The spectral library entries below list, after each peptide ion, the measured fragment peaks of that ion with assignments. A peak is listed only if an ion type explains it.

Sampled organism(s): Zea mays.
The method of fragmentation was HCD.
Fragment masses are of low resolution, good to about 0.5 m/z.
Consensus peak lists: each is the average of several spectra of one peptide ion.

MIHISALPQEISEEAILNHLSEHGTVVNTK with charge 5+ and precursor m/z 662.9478
129.30 199 y_1-H2O
362.27 159 y_3
382.23 407 b_3
461.34 190 y_4
495.39 257 b_4
578.51 169 y_16+++
635.44 553 b_6-H2O
636.56 227 b_6-H2O M+1
653.49 823 b_6
654.45 235 b_6 M+1
693.54 240 y_19+++
718.55 627 y_7
766.54 999 b_7
767.50 394 b_7 M+1
775.08 568 y_14++
831.70 368 y_15++
849.45 174 y_23+++
855.59 157 y_8
866.92 322 y_16++
931.83 321 y_17++
1039.75 340 y_19++
1071.64 196 y_10
Posterior probability: 99%

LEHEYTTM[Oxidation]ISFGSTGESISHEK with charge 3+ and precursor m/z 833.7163
136.03 411 imm Y
413.30 464 y_3
500.43 352 y_4
683.60 358 y_13++
700.48 483 y_6
886.51 999 y_8
887.57 494 y_8 M+1
987.58 685 y_9
1021.59 587 b_8
1074.59 567 y_10
1131.60 924 y_11
1132.59 519 y_11 M+1
1278.77 662 y_12
1365.81 423 y_13
Posterior probability: 99%